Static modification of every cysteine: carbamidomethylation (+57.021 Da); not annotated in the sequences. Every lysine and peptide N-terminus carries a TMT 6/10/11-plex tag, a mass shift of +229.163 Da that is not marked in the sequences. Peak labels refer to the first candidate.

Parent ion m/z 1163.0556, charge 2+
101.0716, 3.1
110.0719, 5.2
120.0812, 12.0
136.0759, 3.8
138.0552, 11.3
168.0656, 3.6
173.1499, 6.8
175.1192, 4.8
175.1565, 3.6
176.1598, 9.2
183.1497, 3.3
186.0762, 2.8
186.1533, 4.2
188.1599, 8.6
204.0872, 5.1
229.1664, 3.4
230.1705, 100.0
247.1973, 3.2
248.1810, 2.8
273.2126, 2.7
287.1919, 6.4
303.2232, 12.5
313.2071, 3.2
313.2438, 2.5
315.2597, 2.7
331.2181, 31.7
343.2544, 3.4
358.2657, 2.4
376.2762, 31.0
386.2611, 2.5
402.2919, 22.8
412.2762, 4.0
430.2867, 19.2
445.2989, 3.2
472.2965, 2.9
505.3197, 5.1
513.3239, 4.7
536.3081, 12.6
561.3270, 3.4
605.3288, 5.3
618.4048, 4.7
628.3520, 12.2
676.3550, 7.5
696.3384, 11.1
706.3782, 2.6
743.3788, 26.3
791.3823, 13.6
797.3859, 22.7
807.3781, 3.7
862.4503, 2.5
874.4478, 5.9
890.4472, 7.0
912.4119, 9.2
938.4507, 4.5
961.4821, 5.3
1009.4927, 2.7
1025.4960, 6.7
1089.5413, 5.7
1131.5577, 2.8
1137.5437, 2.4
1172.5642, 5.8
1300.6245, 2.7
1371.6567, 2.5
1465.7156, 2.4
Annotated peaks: y1 +K 376.2762; y2 +C 536.3081; y3 +C 696.3384; y4 +T 797.3859; y5 +D 912.4119; y7 +FL 1172.5642; y9 +AQ 1371.6567; b1 +T 331.2181; b2 +V 430.2867; b5 +M(ox)DD 807.3781; y1-H2O 358.2657; b2-H2O 412.2762; b3-CH4SO 513.3239; b4-CH4SO 628.3520; b5-CH4SO 743.3788; b6-CH4SO 890.4472; b7-CH4SO 961.4821; b8-CH4SO 1089.5413; a1 303.2232; a2 402.2919; Q immonium 101.0716; F immonium 120.0812; intact tag 230.1705
Peptide candidates:
1. TVM(ox)DDFAQFLDTCCK 99%
Formula: C94[13C]8H159N21[15N]2O32S3
Calculated monoisotopic mass: 2324.0893 Da
Mass error: +3.2 ppm
Bonds covered: 10 of 14
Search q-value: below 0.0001
Species: Mus musculus
Order not shown by the fragments: M3-D5, A7-Q8, F9-L10

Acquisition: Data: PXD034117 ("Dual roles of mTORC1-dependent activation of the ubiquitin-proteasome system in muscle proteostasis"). Taxon: Mus musculus. Sample details: material: skeletal muscle. Proteins were proteolysed with trypsin. MS instrument: Q Exactive HF.